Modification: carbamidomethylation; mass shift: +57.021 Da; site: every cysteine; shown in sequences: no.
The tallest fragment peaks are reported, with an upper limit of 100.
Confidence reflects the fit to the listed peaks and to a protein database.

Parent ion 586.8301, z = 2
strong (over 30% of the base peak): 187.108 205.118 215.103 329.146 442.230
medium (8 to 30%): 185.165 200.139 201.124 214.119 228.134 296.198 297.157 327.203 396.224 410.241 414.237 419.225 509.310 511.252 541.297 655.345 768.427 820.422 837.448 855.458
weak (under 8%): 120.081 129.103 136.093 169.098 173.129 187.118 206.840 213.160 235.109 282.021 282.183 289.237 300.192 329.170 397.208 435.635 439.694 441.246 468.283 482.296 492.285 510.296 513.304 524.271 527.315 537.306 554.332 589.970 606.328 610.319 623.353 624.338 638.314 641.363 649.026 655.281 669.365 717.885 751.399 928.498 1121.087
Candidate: DVNIVNLSLVS (near certain, 99%)
PTMs: none
Chemical formula: C51H89N13O18
Monoisotopic mass: 1171.6449 Da
Precursor mass error: +0.7 ppm
Cleavages seen: 8 of 10
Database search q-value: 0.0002
Observed mass: 1171.646 Da
Annotated peaks: 205.118 = y2; 215.103 = b2; 329.146 = b3; 442.230 = b4; 541.297 = b5; 655.345 = b6; 768.427 = b7; 855.458 = b8; 300.192 = y3-H2O; 524.271 = b5-NH3; 638.314 = b6-NH3; 751.399 = b7-NH3; 837.448 = b8-H2O; 187.108 = a2; 414.237 = a4; 513.304 = a5; 173.129 = int LS-CO; 185.165 = int IV-CO; 200.139 = int NI-CO; 201.124 = int LS; 213.160 = int IV; 214.119 = int VN; 228.134 = int NI; 327.203 = int VNI; 441.246 = int NIVN

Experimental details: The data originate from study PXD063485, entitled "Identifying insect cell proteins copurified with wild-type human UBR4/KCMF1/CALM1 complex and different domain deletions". Taxon: Trichoplusia ni. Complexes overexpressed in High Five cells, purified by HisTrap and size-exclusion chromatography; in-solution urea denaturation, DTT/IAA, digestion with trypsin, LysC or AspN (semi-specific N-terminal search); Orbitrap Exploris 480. Recorded for this sample: strain: High Five cells; material: purified recombinant human UBR4/KCMF1/CALM1 complex with copurified insect proteins; extract: HisTrap affinity and size-exclusion purification. Digestion was done with Asp-N. Acquisition: HCD on Orbitrap Exploris 480.